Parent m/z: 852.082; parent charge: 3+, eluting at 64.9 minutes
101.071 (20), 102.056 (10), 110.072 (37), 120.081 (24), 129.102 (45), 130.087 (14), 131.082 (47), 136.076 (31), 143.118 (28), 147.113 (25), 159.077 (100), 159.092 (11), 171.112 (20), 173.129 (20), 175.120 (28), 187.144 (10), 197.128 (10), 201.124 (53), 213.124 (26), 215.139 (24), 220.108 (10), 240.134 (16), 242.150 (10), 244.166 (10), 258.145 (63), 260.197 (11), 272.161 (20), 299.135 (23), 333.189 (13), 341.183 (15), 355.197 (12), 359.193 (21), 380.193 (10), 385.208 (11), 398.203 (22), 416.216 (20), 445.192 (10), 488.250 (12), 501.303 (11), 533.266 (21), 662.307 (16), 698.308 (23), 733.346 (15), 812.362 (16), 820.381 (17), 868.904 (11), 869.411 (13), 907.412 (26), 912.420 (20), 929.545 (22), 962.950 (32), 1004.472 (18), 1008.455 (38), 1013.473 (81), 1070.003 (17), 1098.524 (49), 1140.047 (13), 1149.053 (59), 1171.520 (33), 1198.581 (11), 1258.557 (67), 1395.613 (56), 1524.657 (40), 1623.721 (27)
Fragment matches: y1 +R (175.120); y3 +AS (333.189); y5 +AE (533.266); y6 +E (662.307); y7 +A (733.346); y8 +S (820.381); y9 +S (907.412); y10 +T (1008.455); y11 +Y (1171.520); y12 +S (1258.557); y13 +H (1395.613); y13^2 (698.308); y14 +E (1524.657); y15 +V (1623.721); y15^2 (812.362); y16^2 +I (868.904); y17^2 +S (912.420); y18^2 +T (962.950); y19^2 +T (1013.473); y20^2 +I (1070.003); y21^2 +G (1098.524); y22^2 +T (1149.053); y23^2 +V (1198.581); b2 +SA (159.077); b3 +V (258.145); b4 +T (359.193); b5 +G (416.216); y19-H2O^2 (1004.472); y22-H2O^2 (1140.047); b3-H2O (240.134); b4-H2O (341.183); b5-H2O (398.203); a2 (131.082); int. AV-CO (143.118); int. AV (171.112); int. VT-CO (173.129); int. IT-CO (187.144); int. IT-H2O (197.128); int. VT (201.124); int. IT (215.139); int. AVT (272.161); imm E (102.056); imm H (110.072); imm Y (136.076); y16^2 M+1 (869.411)
Peptide call: SAVTGITTSIVEHSYTSSAEAEASR [confident, 99%]
Chemical formula: C106H172N30O43 | Theoretical neutral mass: 2553.2195 Da | Taxon: Homo sapiens | Measured neutral mass: 2553.224 Da | Order not fixed by the main ion series: S1-A2, A21-E22, A23-S24

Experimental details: Organism of origin: Homo sapiens. The sample: material: liver tissue; method: LC-MS/MS, Q Exactive HF. Tandem mass spectra were obtained by HCD.